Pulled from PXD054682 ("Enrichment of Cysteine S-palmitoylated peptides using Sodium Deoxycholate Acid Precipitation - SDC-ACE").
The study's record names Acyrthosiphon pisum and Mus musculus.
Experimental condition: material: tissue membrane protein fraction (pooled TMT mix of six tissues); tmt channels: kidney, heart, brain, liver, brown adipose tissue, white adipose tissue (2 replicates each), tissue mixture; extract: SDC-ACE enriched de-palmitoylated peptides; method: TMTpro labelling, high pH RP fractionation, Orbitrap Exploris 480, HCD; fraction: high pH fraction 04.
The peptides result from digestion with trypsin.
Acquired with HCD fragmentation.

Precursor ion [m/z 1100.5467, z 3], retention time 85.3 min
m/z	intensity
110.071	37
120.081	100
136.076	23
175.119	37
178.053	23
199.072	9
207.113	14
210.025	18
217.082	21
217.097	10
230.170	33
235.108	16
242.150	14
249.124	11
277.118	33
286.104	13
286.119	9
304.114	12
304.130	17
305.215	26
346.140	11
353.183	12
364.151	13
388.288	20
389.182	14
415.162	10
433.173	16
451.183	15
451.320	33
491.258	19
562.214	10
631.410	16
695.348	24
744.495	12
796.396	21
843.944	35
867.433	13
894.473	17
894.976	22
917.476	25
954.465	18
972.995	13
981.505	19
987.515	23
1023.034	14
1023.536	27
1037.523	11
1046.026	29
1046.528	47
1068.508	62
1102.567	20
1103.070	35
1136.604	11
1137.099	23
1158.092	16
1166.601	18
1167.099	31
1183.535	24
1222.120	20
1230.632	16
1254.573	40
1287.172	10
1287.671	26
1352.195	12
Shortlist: {"FSSEFELQQLEQFK(tmtpro)ADNSATGFGTGTR": 0.99}
Explained intensity: 72% | Backbone bonds with an ion: 19 of 26 | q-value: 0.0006 | Protein: Aminopeptidase N (Anpep, P97449) | Position in protein: 908-934 | Taxon: Mus musculus
Interpreted peaks:
- Imm-F, 120.081
- y(11), 1068.508
- y(17)^2 isotope, 1046.528
- y(13), 1254.573
- y(1), 175.119
- y(14)^2, 843.944
- y(18)^2 isotope, 1103.070
- int EF, 277.118
- y(19)^2 isotope, 1167.099
- y(17)^2, 1046.026
- b(14)^2, 1023.536
- y(21)^2 isotope, 1287.671
- intact tag, 305.215
- y(15)^2, 917.476
- y(12), 1183.535
- y(7), 695.348
- int SE, 217.082
- y(8), 796.396
- y(20)-NH3^2, 1222.120
- y(18)^2, 1102.567
- y(16)^2, 981.505
- y(5), 491.258
- y(10), 954.465
- y(19)^2, 1166.601
- b(3)-H2O, 304.130
- y(20)^2, 1230.632
- b(4)-H2O, 433.173
- b(2), 235.108
- y(19)-NH3^2, 1158.092
- b(4), 451.183
- int LQ, 242.150
- a(2), 207.113
- int SSE-H2O, 286.104
- y(9), 867.433
- y(16)-NH3^2, 972.995
- int SEF, 364.151
- int SSE, 304.114
- y(17)-NH3^2, 1037.523
- int EF-CO, 249.124
- int SEF-H2O, 346.140
- y(21)^2, 1287.172
- b(2)-H2O, 217.097
- int SE-H2O, 199.072